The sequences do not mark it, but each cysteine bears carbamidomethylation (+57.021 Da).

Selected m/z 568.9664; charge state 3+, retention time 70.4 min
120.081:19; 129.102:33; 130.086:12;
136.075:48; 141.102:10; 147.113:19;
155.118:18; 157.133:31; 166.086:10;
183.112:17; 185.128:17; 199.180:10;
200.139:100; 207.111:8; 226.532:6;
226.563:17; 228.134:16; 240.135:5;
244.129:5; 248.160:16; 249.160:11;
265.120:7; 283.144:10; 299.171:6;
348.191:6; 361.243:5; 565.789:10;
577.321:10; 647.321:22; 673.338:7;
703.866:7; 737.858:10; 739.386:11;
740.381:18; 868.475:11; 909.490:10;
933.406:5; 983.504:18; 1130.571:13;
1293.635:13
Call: NIAIYFDKYSEITK 99%
Molecular formula: C80H121N17O24
Mass error: +0.2 ppm
Intensity explained: 75%
Cleavages seen: 11 of 13
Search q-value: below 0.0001
Source protein: Diguanylate cyclase (GGDEF) domain-containing protein (Ferpe_1667, H9UDY2)
Order not shown by the fragments: N1-I2, S10-E11
Fragment assignments: y1 (147.113) | y2 (248.160) | y3 (361.243) | y5 (577.321) | y6 (740.381) | y7 (868.475) | y8 (983.504) | y9 (1130.571) | y9++ (565.789) | y10 (1293.635) | y10++ (647.321) | y11++ (703.866) | y12++ (739.386) | b2 (228.134) | b3 (299.171) | y1-H2O (129.102) | y1-NH3 (130.086) | a2 (200.139) | internal IA-CO (157.133) | internal IA (185.128) | internal DK (244.129) | internal AIY (348.191) | immonium F (120.081) | immonium Y (136.075)

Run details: The biological source of the sample is Fervidobacterium pennivorans DSM 9078. The proteins had been digested by trypsin. Spectra from Orbitrap Exploris 480.